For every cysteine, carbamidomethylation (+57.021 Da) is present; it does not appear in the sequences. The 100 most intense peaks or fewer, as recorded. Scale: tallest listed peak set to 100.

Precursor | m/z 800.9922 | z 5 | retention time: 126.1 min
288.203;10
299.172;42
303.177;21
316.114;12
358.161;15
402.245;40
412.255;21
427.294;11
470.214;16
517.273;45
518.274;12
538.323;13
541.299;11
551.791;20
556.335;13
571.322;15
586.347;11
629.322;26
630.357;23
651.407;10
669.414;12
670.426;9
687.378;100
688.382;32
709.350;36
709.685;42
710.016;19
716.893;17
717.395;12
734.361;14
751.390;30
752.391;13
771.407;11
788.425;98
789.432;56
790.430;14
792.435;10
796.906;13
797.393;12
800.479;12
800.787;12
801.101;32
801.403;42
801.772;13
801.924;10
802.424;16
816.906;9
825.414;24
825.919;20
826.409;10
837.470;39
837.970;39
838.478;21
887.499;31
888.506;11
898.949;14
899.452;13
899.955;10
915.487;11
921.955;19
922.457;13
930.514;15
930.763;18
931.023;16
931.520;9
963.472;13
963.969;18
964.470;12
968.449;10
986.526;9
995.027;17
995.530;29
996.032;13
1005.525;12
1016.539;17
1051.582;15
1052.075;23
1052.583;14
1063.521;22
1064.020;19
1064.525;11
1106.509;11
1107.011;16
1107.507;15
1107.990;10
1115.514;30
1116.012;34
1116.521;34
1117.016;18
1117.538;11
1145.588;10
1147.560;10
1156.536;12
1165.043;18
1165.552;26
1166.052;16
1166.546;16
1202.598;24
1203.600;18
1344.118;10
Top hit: QGHFPLAPKPPYVCGFECSGVVEELGEEVTGIDVGAR
Probability correct: 99%
Molecular formula: C177H270N46O56S2 | Error: +2.8 ppm | Share of listed intensity explained: 55% | Backbone bonds with an ion: 19 of 36 | Protein's organism: Nematostella vectensis | Observed mass: 3999.925 Da | Residues whose order the peaks leave open: Q1-F4, P5-A7, P8-V13, C18-G20, V22-L25, G35-R37
Peak identities: 303.177 -> y3, 402.245 -> y4, 517.273 -> y5, 630.357 -> y6, 687.378 -> y7, 788.425 -> y8, 887.499 -> y9, 1016.539 -> y10, 1145.588 -> y11, 1202.598 -> y12, 470.214 -> b4, 751.390 -> b7, 716.893 -> b13^2+, 796.906 -> b14^2+, 825.414 -> b15^2+, 898.949 -> b16^2+, 963.472 -> b17^2+, 1115.514 -> b20^2+, 1165.043 -> b21^2+, 771.407 -> y8-NH3, 734.361 -> b7-NH3, 816.906 -> b15-NH3^2+, 1106.509 -> b20-H2O^2+, 1156.536 -> b21-NH3^2+, 797.393 -> p-H2O^5+, 316.114 -> internal GEE, 358.161 -> internal VEE, 518.274 -> y5 13C, 688.382 -> y7 13C, 717.395 -> b13^2+ 13C, 752.391 -> b7 13C, 789.432 -> y8 13C, 790.430 -> y8 13C2, 825.919 -> b15^2+ 13C, 888.506 -> y9 13C, 899.452 -> b16^2+ 13C, 899.955 -> b16^2+ 13C2, 963.969 -> b17^2+ 13C, 964.470 -> b17^2+ 13C2, 1107.011 -> b20-H2O^2+ 13C, 1107.507 -> b20-H2O^2+ 13C2, 1116.012 -> b20^2+ 13C, 1116.521 -> b20^2+ 13C2, 1117.016 -> b20^2+ 13C3, 1165.552 -> b21^2+ 13C, 1166.052 -> b21^2+ 13C2, 1166.546 -> b21^2+ 13C3, 1203.600 -> y12 13C

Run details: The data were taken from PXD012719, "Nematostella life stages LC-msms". The sample originates from Nematostella vectensis. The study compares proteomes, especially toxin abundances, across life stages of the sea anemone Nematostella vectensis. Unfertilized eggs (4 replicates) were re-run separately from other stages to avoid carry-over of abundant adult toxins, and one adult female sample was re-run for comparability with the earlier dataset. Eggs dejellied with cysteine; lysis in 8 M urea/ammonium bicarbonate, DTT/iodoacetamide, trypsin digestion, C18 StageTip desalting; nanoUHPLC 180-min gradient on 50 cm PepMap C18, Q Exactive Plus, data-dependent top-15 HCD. Digested with trypsin. The experiment used HCD for fragmentation.